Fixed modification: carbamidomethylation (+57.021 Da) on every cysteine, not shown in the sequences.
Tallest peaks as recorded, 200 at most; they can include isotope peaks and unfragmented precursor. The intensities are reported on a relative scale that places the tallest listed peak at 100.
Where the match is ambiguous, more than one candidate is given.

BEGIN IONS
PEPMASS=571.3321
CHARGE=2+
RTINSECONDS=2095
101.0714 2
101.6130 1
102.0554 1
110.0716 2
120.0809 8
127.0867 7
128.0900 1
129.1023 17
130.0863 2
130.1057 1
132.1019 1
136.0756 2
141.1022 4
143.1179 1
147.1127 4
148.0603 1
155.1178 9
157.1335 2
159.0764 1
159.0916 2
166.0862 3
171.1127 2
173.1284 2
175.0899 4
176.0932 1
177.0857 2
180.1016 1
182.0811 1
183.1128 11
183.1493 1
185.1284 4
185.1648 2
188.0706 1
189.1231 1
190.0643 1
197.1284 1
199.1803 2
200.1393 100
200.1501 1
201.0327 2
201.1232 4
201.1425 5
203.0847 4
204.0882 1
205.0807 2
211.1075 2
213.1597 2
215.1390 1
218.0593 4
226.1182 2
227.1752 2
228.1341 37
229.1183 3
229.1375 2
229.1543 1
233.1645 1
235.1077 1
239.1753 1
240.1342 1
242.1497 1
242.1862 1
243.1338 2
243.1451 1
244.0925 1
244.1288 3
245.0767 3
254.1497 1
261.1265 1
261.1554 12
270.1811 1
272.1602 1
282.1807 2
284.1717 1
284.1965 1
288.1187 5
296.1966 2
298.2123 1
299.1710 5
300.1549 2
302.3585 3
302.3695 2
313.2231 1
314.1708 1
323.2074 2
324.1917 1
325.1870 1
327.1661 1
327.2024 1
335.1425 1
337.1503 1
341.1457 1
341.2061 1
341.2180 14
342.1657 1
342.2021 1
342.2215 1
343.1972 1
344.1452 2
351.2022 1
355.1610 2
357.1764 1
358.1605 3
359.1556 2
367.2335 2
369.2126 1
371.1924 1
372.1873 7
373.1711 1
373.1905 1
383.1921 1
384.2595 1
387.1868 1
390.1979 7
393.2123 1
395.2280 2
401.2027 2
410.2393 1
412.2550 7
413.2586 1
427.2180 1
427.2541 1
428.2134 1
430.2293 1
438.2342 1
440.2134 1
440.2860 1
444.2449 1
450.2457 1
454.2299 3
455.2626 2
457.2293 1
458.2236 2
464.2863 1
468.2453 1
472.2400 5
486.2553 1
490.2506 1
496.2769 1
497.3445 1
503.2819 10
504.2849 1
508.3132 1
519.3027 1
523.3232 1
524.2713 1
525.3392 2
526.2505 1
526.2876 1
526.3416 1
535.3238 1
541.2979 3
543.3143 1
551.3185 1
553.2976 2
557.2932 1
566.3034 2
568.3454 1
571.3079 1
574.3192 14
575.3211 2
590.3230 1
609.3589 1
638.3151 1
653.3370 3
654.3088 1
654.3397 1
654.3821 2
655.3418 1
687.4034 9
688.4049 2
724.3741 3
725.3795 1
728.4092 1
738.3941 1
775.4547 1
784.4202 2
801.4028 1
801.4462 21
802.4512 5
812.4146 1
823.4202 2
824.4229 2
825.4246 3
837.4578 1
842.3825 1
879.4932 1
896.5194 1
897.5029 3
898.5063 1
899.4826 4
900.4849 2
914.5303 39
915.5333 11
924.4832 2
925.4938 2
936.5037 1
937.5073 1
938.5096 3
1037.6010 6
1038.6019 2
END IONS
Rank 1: NILNLALENK 0.99
Molecular formula: C50H88N14O16
Calculated mass: 1140.6503 Da
Backbone bonds with an ion: 8 of 9
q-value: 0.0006
Fragment matches:
102.0554: E immonium
129.1023: y1-H2O
130.0863: y1-NH3
130.1057: y1-H2O M+1
147.1127: y1
157.1335: LA-CO internal
185.1284: LA internal
199.1803: IL-CO internal
200.1393: a2
211.1075: b2-NH3
215.1390: LE-CO internal
227.1752: IL internal
228.1341: b2
229.1375: b2 M+1
243.1338: LE internal
243.1451: y2-H2O
244.0925: EN internal
244.1288: y2-NH3
261.1554: y2
298.2123: LAL internal
299.1710: NLA internal
313.2231: a3
314.1708: ALE internal
323.2074: b3-H2O
324.1917: b3-NH3
341.2180: b3
342.2215: b3 M+1
357.1764: LEN internal
372.1873: y3-H2O
373.1711: y3-NH3
373.1905: y3-H2O M+1
390.1979: y3
412.2550: LNLA internal
413.2586: LNLA internal M+1
427.2541: LALE internal
428.2134: ALEN internal
438.2342: b4-NH3
455.2626: b4
486.2553: y4-NH3
503.2819: y4
504.2849: y4 M+1
551.3185: b5-NH3
557.2932: y5-NH3
568.3454: b5
574.3192: y5
575.3211: y5 M+1
687.4034: y6
688.4049: y6 M+1
784.4202: y7-NH3
801.4462: y7
802.4512: y7 M+1
896.5194: y8-H2O
897.5029: y8-NH3
898.5063: y8-NH3 M+1
914.5303: y8
915.5333: y8 M+1

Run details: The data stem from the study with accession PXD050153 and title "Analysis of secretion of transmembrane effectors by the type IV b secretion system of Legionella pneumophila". The sample analysed here came from Legionella pneumophila. Proteolysis was carried out with trypsin. Instrument: Q Exactive; fragmentation: HCD.